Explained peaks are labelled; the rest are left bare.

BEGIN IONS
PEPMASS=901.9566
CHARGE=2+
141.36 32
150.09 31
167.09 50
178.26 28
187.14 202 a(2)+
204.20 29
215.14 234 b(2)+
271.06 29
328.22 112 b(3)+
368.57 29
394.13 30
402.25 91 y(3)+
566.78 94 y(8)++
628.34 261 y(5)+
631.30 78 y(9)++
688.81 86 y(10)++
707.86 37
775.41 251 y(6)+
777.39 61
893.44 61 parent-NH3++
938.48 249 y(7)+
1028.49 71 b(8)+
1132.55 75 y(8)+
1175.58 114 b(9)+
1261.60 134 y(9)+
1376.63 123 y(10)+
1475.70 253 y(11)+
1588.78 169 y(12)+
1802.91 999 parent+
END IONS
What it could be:
1. TIIVDEH(+57.02)YFPEINR: 75%
2. none of these: 25%

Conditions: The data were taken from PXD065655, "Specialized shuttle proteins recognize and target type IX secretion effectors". The sample under study is from Flavobacterium johnsoniae. Recorded for this sample: strain: CJ1827 (streptomycin-resistant derivative of ATCC 17061); material: cell lysate; medium: Casitone Yeast Extract (CYE); extract: anti-GFP co-immunoprecipitation after DSSO cross-linking. Cleavage enzyme: trypsin. Data acquired on Q Exactive Plus. Where isotope peaks gave a fragment's charge, it was converted to its singly charged m/z.